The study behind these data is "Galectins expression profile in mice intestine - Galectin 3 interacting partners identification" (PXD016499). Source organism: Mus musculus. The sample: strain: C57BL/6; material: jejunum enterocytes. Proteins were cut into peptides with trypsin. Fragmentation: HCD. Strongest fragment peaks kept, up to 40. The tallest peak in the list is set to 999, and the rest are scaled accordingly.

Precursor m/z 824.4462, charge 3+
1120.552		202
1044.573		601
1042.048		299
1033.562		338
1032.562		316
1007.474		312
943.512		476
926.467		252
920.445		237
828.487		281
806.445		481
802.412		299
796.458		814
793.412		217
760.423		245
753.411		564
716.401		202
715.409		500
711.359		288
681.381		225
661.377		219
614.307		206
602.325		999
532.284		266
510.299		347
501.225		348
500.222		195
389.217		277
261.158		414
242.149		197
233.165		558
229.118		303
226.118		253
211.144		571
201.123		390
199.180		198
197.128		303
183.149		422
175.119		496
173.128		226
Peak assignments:
175.119	y1 +R
602.325	y5
715.409	y6 +L
828.487	y7 +L
943.512	y8 +D
1044.573	y9 +T
1042.048	y18²⁺
261.158	b2 +FL
389.217	b3 +Q
1033.562	y18-NH3²⁺
233.165	a2
Peptide: FLQPVQKIDMNLTDLLGELQR (90%)
Molecular formula: C110H183N29O33S
Bonds covered: 8 of 20
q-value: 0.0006
Source protein: Protein transport protein Sec23A (Sec23a, Q01405)
Location: 229-249
Protein's organism: Mus musculus
Neutral mass: 2470.317 Da